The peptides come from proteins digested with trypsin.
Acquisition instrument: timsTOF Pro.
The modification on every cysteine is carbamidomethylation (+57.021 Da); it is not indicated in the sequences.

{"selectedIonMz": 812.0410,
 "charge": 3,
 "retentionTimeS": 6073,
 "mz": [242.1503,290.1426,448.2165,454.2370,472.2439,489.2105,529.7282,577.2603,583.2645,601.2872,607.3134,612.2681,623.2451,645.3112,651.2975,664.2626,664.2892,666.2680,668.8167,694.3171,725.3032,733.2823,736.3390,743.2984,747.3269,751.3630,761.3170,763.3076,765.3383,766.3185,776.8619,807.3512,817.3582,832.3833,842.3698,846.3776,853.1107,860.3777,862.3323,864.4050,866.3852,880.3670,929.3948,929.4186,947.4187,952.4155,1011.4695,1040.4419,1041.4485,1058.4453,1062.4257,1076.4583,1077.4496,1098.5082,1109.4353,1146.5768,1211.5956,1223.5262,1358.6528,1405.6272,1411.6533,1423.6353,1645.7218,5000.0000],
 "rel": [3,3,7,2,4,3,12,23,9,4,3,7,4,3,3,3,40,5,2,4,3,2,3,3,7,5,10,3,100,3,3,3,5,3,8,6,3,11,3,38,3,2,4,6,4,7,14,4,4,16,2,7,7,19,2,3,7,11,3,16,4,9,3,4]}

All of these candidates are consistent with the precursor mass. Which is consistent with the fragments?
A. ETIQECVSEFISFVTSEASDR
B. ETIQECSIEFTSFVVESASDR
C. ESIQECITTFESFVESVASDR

Candidate A, ETIQECVSEFISFVTSEASDR. b and y ions with a match: 18 for A, 6 for B and 3 for C.

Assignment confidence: 99%
Fragment matches: [(242.1503, "internal-IQ"), (290.1426, "y2"), (448.2165, "y4"), (454.2370, "b4-H2O"), (472.2439, "b4"), (577.2603, "y5"), (583.2645, "b5-H2O"), (601.2872, "b5"), (664.2892, "y6"), (743.2984, "b6-H2O"), (747.3269, "y7-H2O"), (761.3170, "b6"), (765.3383, "y7"), (832.3833, "a7"), (842.3698, "b7-H2O"), (860.3777, "b7"), (864.4050, "y8"), (929.3948, "b8-H2O"), (947.4187, "b8"), (1011.4695, "y9"), (1058.4453, "b9-H2O"), (1076.4583, "b9"), (1098.5082, "y10"), (1211.5956, "y11"), (1223.5262, "b10"), (1358.6528, "y12"), (1405.6272, "b12-H2O"), (1423.6353, "b12")]